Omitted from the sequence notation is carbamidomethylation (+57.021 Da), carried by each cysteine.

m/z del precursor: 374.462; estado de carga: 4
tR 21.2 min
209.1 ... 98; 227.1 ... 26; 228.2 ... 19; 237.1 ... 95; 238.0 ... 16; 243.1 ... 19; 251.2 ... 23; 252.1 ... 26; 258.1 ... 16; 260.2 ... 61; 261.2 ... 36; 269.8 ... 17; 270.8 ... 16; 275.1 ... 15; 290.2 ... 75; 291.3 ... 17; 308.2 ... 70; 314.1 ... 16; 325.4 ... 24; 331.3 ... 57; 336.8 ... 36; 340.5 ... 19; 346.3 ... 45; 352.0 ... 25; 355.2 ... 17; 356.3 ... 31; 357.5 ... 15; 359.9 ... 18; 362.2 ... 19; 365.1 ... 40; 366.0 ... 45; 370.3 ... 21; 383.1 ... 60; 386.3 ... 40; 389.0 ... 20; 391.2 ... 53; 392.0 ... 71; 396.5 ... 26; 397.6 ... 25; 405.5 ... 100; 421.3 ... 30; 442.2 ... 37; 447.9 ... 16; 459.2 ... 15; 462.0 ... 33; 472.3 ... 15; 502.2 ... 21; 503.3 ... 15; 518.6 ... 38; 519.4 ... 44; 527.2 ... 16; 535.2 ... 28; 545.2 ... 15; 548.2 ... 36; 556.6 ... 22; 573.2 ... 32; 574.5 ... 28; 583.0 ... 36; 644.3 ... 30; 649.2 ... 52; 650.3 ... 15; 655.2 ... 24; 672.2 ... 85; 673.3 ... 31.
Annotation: 260.2 y2, 331.3 y3, 459.2 y4, 573.2 y5, 237.1 b2, 308.2 b3, 421.3 b4, 535.2 b5, 336.8 b6^2+, 405.5 b7^2+, 462.0 b8^2+, 583.0 b10^2+, 209.1 a2
Suggested sequence: HVALNHHINQALK
Certainty: 0.99
Monoisotopic mass: 1493.8215 Da
Explained intensity: 32%
Cleavages seen: 10 of 12
From protein: Protein translocase subunit SecA (secA, P28366)
Location: 283-295
Precursor neutral mass: 1493.819 Da
Order not shown by the fragments: H1-V2, L12-K13

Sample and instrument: The specimen is from Bacillus subtilis subsp. subtilis NCIB 3610 = ATCC 6051 = DSM 10. Recorded for this sample: strain: NCIB 3610; material: pellicle biofilm cells; time: 28 h. Cleavage enzyme: trypsin. The experiment used HCD for fragmentation. Expect fragment mass errors of up to 0.5 m/z.